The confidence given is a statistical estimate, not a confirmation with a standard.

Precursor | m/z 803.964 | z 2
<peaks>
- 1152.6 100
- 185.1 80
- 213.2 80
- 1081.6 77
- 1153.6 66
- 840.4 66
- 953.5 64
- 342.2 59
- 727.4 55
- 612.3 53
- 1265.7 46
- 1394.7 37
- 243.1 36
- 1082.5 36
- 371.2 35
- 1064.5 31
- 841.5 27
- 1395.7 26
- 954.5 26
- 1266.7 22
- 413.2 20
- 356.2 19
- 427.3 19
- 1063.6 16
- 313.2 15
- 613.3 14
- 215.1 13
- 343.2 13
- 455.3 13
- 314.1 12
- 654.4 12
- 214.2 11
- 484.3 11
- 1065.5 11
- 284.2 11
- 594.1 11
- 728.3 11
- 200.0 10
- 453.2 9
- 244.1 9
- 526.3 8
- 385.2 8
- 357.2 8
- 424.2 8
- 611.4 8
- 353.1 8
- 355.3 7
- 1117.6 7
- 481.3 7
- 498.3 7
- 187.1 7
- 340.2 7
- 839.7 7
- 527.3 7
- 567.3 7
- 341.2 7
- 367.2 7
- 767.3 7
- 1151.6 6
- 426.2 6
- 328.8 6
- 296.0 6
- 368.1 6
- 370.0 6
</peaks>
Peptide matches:
1) VLELAQLLDQIWR[Label:13C(6)15N(4)]: 99%
Elemental formula: C68[13C]6H121N15[15N]4O20; Calculated monoisotopic mass: 1605.9118 Da; Matched intensity: 77%; Bonds covered: 10 of 12; Protein match: Cleavage and polyadenylation specificity factor subunit 2 (CPSF2, Q9P2I0); Protein positions: 243-255; Taxon: Homo sapiens; Precursor neutral mass: 1605.913 Da
Peak annotations: 1152.6 [y9]; 185.1 [y1 or a2]; 213.2 [b2]; 1081.6 [y8]; 1153.6 [y9+i]; 840.4 [y6]; 953.5 [y7]; 342.2 [b3]; 727.4 [y5]; 612.3 [y4]; 1265.7 [y10]; 1394.7 [y11]; 1082.5 [y8+i]; 371.2 [y2]; 1064.5 [y8-NH3]; 841.5 [y6+i]; 1395.7 [y11+i]; 954.5 [y7+i]; 1266.7 [y10+i]; 427.3 [a4]; 1063.6 [y8-H2O]; 613.3 [y4+i]; 455.3 [b4]; 654.4 [b6]; 484.3 [y3]; 1065.5 [y8-NH3+i]; 728.3 [y5+i]; 526.3 [b5]; 353.1 [y2-H2O]; 498.3 [a5]; 767.3 [b7]

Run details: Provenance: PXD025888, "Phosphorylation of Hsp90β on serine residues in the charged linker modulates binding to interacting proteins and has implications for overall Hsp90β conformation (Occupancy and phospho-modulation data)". Material from Homo sapiens was analysed. Instrument = Orbitrap Fusion. Fragment masses are of low resolution, good to about 0.5 m/z.